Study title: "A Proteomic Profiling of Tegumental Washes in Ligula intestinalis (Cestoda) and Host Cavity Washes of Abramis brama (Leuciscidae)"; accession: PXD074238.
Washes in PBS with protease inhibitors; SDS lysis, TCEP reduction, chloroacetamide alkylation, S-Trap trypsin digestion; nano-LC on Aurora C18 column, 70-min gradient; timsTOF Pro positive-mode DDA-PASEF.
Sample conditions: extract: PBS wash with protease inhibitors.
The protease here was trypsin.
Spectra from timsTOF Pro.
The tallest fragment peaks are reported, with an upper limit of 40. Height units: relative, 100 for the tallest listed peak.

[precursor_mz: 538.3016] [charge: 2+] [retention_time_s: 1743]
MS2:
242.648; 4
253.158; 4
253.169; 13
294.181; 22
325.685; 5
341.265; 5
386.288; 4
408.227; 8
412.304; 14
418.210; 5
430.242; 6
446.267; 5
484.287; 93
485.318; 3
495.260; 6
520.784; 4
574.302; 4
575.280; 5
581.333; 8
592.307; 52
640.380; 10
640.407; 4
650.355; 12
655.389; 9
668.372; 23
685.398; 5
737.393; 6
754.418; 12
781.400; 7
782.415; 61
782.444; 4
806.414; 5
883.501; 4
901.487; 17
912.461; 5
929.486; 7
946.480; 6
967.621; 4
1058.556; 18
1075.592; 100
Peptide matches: unassigned